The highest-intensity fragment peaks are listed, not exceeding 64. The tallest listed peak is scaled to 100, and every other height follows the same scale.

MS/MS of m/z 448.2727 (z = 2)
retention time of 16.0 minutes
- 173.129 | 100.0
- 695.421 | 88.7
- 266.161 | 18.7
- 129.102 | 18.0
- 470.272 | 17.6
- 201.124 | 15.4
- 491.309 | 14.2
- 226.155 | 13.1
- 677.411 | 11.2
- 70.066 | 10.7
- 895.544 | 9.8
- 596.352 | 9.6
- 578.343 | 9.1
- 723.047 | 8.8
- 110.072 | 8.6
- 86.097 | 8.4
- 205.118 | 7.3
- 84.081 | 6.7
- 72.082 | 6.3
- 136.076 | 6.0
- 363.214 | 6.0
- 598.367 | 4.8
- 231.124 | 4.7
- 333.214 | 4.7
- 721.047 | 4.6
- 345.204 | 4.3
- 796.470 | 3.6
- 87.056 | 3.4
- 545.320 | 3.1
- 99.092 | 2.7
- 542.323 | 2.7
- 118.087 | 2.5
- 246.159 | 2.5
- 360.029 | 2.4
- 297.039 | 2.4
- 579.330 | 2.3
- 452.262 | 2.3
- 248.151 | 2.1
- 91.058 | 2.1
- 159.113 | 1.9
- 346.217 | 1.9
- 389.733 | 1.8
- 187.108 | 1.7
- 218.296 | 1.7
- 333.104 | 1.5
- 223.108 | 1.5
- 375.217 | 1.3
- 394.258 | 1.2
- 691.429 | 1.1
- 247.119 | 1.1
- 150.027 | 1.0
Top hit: SLPKHKSV
Estimated confidence: near certain, 99%
Other possibilities: none found
Mods: none | Formula: C40H70N12O11 | Error: +2.4 ppm | Matched intensity: 78% | Cleavages seen: 6 of 7 | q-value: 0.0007 | Protein match: Zinc finger C3H1 domain-containing protein (ZFC3H1, O60293) | Location: 700-707 | Precursor neutral mass: 894.531 Da
Fragment assignments: 70.066 [imm. P] | 72.082 [imm. V] | 84.081 [imm. K-NH3] | 86.097 [imm. L/I] | 110.072 [imm. H] | 118.087 [y1] | 173.129 [a2] | 187.108 [y2-H2O] | 201.124 [b2] | 205.118 [y2] | 226.155 [int PK] | 266.161 [int KH] | 333.214 [y3] | 346.217 [b6^2+] | 363.214 [int PKH] | 389.733 [b7^2+] | 394.258 [int KHK] | 452.262 [y4-H2O] | 470.272 [y4] | 491.309 [int PKHK] | 545.320 [b5-H2O] | 578.343 [int PKHKS] | 598.367 [y5] | 677.411 [y6-H2O] | 691.429 [b6] | 695.421 [y6]

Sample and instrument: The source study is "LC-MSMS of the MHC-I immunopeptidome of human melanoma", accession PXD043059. organism=Homo sapiens. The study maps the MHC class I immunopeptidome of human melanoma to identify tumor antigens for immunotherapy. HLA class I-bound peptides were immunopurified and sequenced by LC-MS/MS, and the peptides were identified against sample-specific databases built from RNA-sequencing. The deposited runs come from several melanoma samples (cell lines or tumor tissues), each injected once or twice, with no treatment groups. Sample details: extract: MHC class I immunoprecipitated peptides. Protease: none. MS used: orbitrap.